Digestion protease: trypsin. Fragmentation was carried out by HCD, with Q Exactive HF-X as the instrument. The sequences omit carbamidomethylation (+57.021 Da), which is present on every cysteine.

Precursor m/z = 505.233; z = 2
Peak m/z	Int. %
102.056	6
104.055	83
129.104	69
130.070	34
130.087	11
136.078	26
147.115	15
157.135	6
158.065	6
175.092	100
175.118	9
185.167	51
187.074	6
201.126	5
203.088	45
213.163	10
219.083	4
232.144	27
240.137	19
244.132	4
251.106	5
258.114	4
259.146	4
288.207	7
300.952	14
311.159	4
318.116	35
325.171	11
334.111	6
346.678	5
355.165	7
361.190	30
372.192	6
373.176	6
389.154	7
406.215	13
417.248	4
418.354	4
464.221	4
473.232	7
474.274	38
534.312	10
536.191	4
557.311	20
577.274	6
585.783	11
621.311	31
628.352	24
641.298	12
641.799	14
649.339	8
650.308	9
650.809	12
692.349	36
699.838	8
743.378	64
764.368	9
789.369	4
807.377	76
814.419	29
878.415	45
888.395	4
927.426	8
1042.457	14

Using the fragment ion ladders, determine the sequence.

The precursor is at m/z 505.233, its charge is 2+, and its neutral mass is 1008.451 Da.

Starting from water plus a proton (19.018), the y series reads from the C-terminus:
y2 232.144: +213.126 = a mass that would fit G + R, or N + V
y3 361.190: +129.046 = E
y4 474.274: +113.084 = L/I
y5 621.311: +147.037 = M(+15.99)
y6 692.349: +71.038 = A
y7 807.377: +115.028 = D
y8 878.415: +71.038 = A
From the final y ion to the full peptide (MH+): 131.04 = M

b-ion ladder, read starting at the N-terminus, from a single proton (1.007):
b2 203.088: +202.081 = a mass that would fit A + M, or T + T
b3 318.116: +115.028 = D
b4 389.154: +71.038 = A
b5 536.191: +147.037 = M(+15.99)

So far the sequence reads MADAM(+15.99)LE<gap 213.126>, with masses in place of the unread parts. L = Leu or Ile.

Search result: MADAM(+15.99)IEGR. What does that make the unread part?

Gap 213.126 -> GR (213.123)
Whole peptide: calculated 1008.437 Da, measured 1008.451.

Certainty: almost certain
Fragment ions: 175.092 -> a2, 104.055 -> Imm-M, 807.377 -> y7, 743.378 -> y7-CH4SO, 203.088 -> b2, 878.415 -> y8, 474.274 -> y4, 692.349 -> y6, 318.116 -> b3, 621.311 -> y5, 361.190 -> y3, 814.419 -> y8-CH4SO, 232.144 -> y2, 628.352 -> y6-CH4SO, 557.311 -> y5-CH4SO, 473.232 -> precursor-CH4SO(2+), 389.154 -> b4, 187.074 -> internal AD, 334.111 -> internal DAM(+15.99), 102.056 -> Imm-E, 346.678 -> y6(2+), 536.191 -> b5, 311.159 -> y5(2+), 258.114 -> internal ADA, 219.083 -> internal AM(+15.99), 789.369 -> y7-H2O